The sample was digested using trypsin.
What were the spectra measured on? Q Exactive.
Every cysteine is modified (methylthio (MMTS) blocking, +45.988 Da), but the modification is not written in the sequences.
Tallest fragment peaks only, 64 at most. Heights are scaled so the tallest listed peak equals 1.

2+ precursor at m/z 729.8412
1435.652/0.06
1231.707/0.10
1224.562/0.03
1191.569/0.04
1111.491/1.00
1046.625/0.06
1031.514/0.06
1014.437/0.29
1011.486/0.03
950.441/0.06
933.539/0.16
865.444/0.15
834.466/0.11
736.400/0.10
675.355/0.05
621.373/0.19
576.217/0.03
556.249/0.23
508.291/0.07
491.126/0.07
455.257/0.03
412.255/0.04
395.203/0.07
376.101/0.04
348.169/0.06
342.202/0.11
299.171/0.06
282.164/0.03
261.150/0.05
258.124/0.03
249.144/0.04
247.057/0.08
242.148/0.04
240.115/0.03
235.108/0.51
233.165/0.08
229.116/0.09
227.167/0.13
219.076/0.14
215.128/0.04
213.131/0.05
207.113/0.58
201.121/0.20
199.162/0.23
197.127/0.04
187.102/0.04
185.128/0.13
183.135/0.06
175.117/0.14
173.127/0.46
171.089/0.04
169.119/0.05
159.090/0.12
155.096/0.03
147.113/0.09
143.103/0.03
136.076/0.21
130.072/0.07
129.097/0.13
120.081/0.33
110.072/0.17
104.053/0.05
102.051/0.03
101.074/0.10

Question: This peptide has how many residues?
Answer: The peptide has 12 residues.

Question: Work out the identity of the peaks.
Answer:
* 120.08 = Imm-F
* 136.08 = Imm-Y
* 175.12 = y1
* 201.12 = internal DL-CO
* 207.11 = a2
* 229.12 = internal DL
* 235.11 = b2
* 247.06 = internal PC
* 342.20 = internal DLL
* 376.10 = internal PCE
* 395.20 = y3
* 491.13 = internal PCED
* 508.29 = y4
* 556.25 = y9++
* 621.37 = y5
* 736.40 = y6
* 865.44 = y7
* 1014.44 = y8
* 1111.49 = y9

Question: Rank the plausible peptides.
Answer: SFIPCEDLLYGR
Est. probability: 99%